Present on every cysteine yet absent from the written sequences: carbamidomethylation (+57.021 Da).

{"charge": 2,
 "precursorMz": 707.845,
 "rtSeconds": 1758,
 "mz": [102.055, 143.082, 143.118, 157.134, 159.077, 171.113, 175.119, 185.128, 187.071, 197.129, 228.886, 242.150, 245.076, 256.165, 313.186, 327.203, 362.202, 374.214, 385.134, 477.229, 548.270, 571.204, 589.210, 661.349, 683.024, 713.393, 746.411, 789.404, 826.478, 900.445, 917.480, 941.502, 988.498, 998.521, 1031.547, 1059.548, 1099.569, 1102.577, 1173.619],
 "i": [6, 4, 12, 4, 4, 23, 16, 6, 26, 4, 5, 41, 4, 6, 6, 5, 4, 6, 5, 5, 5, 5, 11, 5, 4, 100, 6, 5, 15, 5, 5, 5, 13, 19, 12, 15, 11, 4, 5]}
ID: ADETGDIPEIAQR (confidence 99%)
Elemental formula: C58H95N17O24
Monoisotopic mass: 1413.6736 Da
Bond coverage: 8 of 12
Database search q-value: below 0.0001
Protein: Bacterial ceramide synthase (bcerS, A0A0H3C8X0)
Position in protein: 183-195
Protein's organism: Caulobacter vibrioides
Observed mass: 1413.675 Da
Order not shown by the fragments: A1-D2, P8-I10, A11-Q12
Fragment assignments:
ion	m/z
y1	175.12
y3	374.21
y6	713.39
y7	826.48
y8	941.50
y9	998.52
y10	1099.57
b2	187.07
b6	589.21
b6-H2O	571.20
a2	159.08
internal-IA-CO	157.13
internal-IA	185.13
internal-DE	245.08
internal-IAQ	313.19
Imm-E	102.06
Probable second peptide in the scan: AVALAAQQIADGSAK/2 at m/z 707.39, with b2 171.11, b3 242.15, y4 362.20, y5 477.23, y6 548.27, y7 661.35, y8 789.40, y10 988.50, y11 1059.55

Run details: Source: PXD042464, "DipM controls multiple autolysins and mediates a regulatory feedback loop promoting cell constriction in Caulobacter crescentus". Biological source: Caulobacter vibrioides. Sample conditions: strain: NA1000 derivative; material: cells; extract: anti-FLAG co-immunoprecipitation after formaldehyde crosslinking. Digest: trypsin. Spectra from Q Exactive Plus, fragmentation method HCD.